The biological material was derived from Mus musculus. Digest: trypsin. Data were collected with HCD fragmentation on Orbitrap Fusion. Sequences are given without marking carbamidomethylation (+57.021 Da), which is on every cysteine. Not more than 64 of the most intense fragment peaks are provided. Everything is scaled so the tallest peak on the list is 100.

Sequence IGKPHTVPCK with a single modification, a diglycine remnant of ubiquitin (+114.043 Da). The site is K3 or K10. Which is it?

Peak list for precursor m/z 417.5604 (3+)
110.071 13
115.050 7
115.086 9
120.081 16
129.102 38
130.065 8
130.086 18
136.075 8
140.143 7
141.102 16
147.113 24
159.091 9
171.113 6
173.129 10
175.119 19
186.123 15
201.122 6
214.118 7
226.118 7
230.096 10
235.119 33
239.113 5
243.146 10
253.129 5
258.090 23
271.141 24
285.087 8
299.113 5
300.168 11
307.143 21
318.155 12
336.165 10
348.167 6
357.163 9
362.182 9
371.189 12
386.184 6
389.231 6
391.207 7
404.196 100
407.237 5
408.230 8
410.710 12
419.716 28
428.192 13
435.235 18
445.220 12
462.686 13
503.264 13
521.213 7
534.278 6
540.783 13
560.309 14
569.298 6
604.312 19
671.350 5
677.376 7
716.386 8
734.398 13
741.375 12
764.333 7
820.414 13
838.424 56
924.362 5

The site is K3, that is, IGK[GG]PHTVPCK. The site that agrees with y(3) at 404.196, y(7) 2+ at 419.716 and y(7) at 838.424 is K3 and not K10.

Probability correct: 0.99
Fragment matches:
ion	m/z
imm(H)	110.071
y(1)-H2O	129.102
y(1)-NH3	130.086
y(1)	147.113
b(2)	171.113
int(TV-CO)	173.129
int(TV)	201.122
int(PC-CO)	230.096
int(PH)	235.119
int(HT)	239.113
int(PC)	258.090
int(GK[GG])	300.168
y(2)	307.143
int(PHT-H2O)	318.155
int(PHT)	336.165
y(6)-H2O 2+	362.182
y(6) 2+	371.189
y(3)-H2O	386.184
y(3)	404.196
y(7)-H2O 2+	410.710
y(7) 2+	419.716
int(PHTV)	435.235
y(4)	503.264
int(GK[GG]PH)	534.278
y(8) 2+	540.783
y(9) 2+	569.298
y(5)	604.312
y(6)	741.375
y(7)-H2O	820.414
y(7)	838.424